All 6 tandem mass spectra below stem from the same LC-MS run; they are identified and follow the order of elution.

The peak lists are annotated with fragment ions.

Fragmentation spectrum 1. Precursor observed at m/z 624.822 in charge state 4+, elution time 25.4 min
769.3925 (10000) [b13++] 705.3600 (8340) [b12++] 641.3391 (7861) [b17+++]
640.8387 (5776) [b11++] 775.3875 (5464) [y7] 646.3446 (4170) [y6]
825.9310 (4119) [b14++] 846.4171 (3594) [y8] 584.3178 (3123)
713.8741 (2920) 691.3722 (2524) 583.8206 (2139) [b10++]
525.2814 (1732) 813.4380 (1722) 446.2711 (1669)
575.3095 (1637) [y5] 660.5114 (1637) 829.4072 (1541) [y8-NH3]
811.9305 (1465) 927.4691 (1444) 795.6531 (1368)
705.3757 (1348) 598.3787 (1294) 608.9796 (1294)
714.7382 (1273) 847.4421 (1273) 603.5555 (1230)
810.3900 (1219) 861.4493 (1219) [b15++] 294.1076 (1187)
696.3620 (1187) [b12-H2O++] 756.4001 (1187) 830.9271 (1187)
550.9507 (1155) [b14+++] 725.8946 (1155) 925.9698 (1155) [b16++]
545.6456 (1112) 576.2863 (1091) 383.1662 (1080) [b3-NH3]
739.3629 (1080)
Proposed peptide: NRELSAERPLNEQIAEAEADKI [strong, 90%]
Chemical formula: C104H174N32O39

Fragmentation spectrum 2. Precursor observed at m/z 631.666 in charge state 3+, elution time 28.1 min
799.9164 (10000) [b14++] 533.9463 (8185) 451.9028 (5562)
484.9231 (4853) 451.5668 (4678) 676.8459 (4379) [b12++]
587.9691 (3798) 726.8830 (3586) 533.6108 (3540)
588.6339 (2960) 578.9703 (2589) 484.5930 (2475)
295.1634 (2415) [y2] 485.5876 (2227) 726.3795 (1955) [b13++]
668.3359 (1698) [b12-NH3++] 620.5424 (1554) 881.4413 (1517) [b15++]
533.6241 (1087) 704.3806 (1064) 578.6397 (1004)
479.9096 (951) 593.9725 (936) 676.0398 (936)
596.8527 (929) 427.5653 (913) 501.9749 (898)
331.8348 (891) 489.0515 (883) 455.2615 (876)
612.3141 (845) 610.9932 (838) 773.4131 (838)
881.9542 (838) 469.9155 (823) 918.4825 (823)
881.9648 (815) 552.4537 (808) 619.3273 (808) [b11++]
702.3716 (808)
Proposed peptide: RRPPGREAYPGDVFYL [strong, 90%]
Chemical formula: C87H129N25O23

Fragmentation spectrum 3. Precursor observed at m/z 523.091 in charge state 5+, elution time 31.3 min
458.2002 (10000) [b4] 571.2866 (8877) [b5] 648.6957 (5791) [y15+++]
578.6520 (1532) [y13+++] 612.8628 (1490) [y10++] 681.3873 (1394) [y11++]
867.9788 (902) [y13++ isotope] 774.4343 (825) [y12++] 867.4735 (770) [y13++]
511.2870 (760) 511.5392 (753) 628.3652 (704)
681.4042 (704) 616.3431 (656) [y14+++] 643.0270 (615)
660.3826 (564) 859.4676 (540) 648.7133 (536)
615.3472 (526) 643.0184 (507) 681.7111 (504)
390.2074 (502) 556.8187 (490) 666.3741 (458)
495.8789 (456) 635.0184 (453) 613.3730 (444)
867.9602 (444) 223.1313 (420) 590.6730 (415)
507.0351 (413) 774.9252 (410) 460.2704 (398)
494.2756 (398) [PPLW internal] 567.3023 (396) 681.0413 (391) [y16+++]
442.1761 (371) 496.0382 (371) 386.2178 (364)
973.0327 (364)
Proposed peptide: REGDLPPLWWHIVTRPRERPT [strong, 90%]
Chemical formula: C119H183N37O30

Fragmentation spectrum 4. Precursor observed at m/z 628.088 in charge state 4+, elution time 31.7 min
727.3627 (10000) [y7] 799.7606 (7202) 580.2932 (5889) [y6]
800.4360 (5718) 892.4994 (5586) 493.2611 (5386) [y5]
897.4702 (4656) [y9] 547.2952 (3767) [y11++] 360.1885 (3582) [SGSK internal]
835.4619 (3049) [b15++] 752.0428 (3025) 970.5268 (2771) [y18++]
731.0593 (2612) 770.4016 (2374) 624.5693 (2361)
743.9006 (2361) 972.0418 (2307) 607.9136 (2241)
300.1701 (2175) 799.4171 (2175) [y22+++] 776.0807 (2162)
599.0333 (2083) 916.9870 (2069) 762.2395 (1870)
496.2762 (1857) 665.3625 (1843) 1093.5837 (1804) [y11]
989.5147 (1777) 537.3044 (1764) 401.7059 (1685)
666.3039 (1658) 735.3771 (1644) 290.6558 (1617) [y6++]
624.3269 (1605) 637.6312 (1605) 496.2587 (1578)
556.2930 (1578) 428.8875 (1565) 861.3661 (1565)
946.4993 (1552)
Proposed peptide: LAAQWPTHVKHFPVGLFSGSKTT [strong, 90%]
Chemical formula: C118H177N31O30

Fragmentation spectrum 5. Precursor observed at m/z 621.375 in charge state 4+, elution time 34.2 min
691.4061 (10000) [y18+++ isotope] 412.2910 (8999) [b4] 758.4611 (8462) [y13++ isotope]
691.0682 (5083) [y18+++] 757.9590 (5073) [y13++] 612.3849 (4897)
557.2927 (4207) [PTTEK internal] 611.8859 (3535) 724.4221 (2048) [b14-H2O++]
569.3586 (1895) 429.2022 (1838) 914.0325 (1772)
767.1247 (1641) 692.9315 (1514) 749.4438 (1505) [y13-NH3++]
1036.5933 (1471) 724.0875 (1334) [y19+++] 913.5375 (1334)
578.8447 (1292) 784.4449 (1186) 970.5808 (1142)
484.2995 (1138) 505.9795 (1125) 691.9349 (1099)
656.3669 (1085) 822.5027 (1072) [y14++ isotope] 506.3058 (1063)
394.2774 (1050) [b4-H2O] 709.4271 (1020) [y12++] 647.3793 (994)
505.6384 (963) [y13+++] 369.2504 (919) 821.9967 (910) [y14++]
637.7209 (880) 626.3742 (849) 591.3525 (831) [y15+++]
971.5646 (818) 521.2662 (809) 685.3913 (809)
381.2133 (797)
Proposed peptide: ALKVPTTEKPTVTVNFRKLLLN [strong, 90%]
Chemical formula: C114H196N30O31

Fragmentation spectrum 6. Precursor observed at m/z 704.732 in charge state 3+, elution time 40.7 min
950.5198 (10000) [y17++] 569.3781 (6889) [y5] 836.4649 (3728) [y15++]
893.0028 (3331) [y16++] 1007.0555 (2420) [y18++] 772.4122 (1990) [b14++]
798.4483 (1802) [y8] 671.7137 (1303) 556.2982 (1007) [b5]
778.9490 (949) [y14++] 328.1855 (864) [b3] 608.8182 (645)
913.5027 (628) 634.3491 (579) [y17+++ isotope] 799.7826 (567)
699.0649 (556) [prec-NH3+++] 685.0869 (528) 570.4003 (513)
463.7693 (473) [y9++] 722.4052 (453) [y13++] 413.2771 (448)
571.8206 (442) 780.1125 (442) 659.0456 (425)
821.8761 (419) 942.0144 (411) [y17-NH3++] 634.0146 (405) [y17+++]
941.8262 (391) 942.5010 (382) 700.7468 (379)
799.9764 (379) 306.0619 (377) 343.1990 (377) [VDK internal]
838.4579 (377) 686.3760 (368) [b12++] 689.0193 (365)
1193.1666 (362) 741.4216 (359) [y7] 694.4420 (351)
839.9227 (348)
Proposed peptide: VLDLDLFRVDKGGDPALIR [very strong, 99%]
Chemical formula: C95H158N26O28

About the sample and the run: The sample was sourced from Mus musculus. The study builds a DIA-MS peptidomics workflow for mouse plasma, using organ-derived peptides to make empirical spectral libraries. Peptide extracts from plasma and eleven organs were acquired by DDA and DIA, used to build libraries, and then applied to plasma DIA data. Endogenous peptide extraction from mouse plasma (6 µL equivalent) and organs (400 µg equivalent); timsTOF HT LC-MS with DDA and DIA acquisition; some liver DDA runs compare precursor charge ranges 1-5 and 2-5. Recorded for this sample: material: cerebellum; extract: endogenous peptide extract. No digest: the peptides were measured without adding a protease. MS used: timsTOF HT.